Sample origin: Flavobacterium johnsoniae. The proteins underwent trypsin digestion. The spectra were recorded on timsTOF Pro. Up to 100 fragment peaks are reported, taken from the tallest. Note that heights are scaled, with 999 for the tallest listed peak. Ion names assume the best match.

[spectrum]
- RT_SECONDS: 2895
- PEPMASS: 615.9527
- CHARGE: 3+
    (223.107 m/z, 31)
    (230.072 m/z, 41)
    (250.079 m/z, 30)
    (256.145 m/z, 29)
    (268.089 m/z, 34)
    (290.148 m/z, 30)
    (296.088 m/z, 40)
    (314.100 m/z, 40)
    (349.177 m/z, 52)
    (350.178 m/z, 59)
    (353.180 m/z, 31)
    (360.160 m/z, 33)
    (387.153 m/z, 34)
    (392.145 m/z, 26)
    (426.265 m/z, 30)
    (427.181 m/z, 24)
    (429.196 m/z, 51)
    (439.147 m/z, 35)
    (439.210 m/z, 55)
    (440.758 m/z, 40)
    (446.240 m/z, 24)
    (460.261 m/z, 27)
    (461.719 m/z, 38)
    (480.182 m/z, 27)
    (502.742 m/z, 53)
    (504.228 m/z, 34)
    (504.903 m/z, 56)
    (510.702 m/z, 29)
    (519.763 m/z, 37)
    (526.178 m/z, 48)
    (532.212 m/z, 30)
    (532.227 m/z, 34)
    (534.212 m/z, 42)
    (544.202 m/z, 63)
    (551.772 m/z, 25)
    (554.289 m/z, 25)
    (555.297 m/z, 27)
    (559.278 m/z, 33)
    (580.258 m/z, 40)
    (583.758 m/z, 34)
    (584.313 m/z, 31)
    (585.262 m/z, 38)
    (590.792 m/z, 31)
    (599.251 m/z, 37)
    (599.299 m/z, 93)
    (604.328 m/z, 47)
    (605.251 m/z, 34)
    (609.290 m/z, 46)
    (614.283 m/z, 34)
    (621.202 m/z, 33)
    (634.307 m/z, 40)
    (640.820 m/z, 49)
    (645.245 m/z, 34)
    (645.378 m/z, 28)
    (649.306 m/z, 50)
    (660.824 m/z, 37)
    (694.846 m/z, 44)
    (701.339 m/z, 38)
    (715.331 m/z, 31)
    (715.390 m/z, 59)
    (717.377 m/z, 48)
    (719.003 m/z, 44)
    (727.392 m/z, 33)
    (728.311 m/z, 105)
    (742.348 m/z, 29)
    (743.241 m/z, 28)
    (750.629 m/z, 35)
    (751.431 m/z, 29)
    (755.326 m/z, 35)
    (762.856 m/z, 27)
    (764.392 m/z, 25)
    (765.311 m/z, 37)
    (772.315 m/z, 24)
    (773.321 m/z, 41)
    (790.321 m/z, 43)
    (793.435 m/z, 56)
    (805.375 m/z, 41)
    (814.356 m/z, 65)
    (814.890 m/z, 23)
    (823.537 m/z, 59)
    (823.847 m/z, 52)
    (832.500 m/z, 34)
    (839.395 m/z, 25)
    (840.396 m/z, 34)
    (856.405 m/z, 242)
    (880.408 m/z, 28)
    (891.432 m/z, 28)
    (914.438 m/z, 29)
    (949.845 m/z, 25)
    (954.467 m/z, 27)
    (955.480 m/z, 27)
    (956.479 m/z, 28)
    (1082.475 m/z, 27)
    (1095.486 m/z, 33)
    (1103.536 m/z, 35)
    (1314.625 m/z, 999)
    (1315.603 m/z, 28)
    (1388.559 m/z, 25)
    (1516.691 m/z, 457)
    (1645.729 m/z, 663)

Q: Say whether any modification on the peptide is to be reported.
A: Negative.

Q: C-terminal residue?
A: The residue is lysine (K).

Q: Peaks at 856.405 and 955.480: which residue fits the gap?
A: The distance between the peaks is 99.075, which fits the residue mass of valine (V), 99.068.

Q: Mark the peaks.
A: y3 349.177; b5 532.227; y9++ 551.772; y10++ 609.290; y11-NH3++ 649.306; y12++ 715.331; y6 728.311; y14-H2O++ 814.356; y7 856.405; y8 955.480; y8 M+1 956.479; y11 1314.625; y13 1516.691; y14 1645.729

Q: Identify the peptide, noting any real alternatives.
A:
1. SLESDPDFVKSYEDSK: very high, 99%

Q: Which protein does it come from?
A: cytochrome-c oxidase (BKM63_13610, A0A1J7CJ12), residues 674 to 689; the same sequence is also encoded elsewhere (other genes: 1).